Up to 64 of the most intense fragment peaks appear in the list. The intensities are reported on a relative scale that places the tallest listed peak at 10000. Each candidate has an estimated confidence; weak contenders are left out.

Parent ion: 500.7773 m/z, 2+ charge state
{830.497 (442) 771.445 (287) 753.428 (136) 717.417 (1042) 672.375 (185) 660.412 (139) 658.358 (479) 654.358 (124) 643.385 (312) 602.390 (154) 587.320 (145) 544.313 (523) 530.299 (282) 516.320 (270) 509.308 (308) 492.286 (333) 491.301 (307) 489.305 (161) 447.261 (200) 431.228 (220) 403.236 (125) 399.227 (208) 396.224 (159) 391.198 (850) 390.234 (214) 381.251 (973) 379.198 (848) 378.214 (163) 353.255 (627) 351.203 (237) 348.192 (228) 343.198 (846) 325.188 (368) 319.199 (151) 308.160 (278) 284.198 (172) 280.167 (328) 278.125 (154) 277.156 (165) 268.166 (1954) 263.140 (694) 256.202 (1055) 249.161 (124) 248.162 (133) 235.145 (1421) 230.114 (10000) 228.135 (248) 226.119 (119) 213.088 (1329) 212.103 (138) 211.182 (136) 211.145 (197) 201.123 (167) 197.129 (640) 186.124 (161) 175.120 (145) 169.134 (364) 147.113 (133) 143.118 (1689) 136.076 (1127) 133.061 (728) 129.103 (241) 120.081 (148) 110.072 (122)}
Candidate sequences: {"YVQPVALPN": "very high, 99%"}
PTMs: none
Theoretical neutral mass: 999.5389 Da
Mass error: +1.1 ppm
Matched intensity: 64%
Bond coverage: 6 of 8
Measured neutral mass: 999.540 Da
Residues whose order the peaks leave open: Y1-V2, P4-V5
Explained peaks: y1+ at 133.061, immonium Y at 136.076, int(PV-CO) at 169.134, int(PV) at 197.129, int(LP) at 211.145, y2-H2O+ at 212.103, y2-NH3+ at 213.088, int(QP) at 226.119, int(VQ) at 228.135, y2+ at 230.114, a2+ at 235.145, b2+ at 263.140, int(PVA) at 268.166, int(VAL) at 284.198, y3-H2O+ at 325.188, y3+ at 343.198, int(PVAL) at 381.251, b3+ at 391.198, y4-H2O+ at 396.224, b5+ at 587.320, b6+ at 658.358, b7-H2O+ at 753.428, b7+ at 771.445

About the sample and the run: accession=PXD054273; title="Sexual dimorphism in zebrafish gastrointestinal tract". The sample was obtained from Danio rerio. Enzymatic digestion was performed using trypsin. How were the spectra acquired? On Q Exactive HF, using HCD.